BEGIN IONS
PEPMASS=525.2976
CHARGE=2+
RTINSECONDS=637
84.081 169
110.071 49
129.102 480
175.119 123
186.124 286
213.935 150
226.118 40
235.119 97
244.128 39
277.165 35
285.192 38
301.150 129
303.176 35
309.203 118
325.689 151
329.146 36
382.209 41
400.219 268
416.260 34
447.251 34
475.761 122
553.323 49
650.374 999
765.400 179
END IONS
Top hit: VGKDPHIQR
Assignment confidence: near certain, 99%
Other contenders: none
Elemental formula: C45H76N16O13
Calculated monoisotopic mass: 1048.5778 Da
Mass error: +2.7 ppm
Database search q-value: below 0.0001
Species: Dreissena polymorpha
Residues whose order the peaks leave open: none
Identified fragments: 84.081 = immonium K-NH3, 110.071 = immonium H, 129.102 = a2, 175.119 = y1, 186.124 = internal GK, 235.119 = internal PH, 244.128 = internal KD, 277.165 = y4(2+), 285.192 = b3, 301.150 = internal GKD, 303.176 = y2, 325.689 = y5(2+), 382.209 = b4-H2O, 400.219 = b4, 416.260 = y3, 447.251 = y7(2+), 475.761 = y8(2+), 553.323 = y4, 650.374 = y5, 765.400 = y6

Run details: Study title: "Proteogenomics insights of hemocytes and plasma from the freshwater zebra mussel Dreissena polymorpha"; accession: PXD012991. Sample from Dreissena polymorpha. The digest was prepared with trypsin. Recorded on Q Exactive.